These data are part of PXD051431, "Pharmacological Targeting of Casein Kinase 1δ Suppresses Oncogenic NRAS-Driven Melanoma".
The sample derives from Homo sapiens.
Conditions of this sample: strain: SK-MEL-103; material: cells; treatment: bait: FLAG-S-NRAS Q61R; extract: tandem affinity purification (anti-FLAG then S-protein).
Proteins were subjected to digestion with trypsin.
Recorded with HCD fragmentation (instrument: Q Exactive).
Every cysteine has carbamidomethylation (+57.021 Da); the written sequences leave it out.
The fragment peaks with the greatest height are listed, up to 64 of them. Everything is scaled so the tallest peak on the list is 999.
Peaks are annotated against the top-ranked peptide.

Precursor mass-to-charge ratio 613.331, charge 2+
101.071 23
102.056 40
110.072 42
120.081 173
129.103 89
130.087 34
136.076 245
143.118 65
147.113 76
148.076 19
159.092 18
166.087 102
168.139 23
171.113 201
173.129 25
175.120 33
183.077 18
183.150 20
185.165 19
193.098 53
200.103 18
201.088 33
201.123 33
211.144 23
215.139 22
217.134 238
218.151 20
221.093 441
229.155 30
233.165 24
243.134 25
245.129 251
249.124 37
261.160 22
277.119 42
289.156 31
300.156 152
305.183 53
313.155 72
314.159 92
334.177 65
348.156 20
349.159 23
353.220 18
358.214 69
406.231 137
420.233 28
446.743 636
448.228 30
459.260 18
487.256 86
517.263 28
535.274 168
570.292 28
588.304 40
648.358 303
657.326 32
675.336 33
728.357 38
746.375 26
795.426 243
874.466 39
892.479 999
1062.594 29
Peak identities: 892.48 = y8+ | 446.74 = y8++ | 221.09 = b2+ | 648.36 = y6+ | 245.13 = internal-PF | 136.08 = Y immonium | 795.43 = y7+ | 217.13 = internal-PF-CO | 171.11 = internal-GI | 120.08 = F immonium | 535.27 = y5+ | 406.23 = y4+ | 129.10 = y1-H2O+ | 487.26 = internal-PFIE | 147.11 = y1+ | 358.21 = internal-IPF | 143.12 = internal-GI-CO | 334.18 = b3+ | 193.10 = a2+ | 305.18 = y3+ | 102.06 = E immonium | 588.30 = internal-PFIET | 874.47 = y8-H2O+ | 130.09 = y1-NH3+ | 675.34 = internal-PFIETS | 201.12 = y2-NH3+ | 1062.59 = y10+ | 517.26 = y5-H2O+ | 243.13 = internal-IE | 233.17 = internal-FI-CO | 211.14 = internal-IP | 215.14 = internal-IE-CO | 261.16 = internal-FI | 183.15 = internal-IP-CO | 218.15 = y2+
Likeliest peptide: YGIPFIETSAK [firm, 99%]
Theoretical neutral mass: 1224.6390 Da
Intensity explained: 82%
Bond coverage: 10 of 10
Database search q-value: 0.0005
Specificity: one end was not made by the enzyme
Stretches of unproven order: none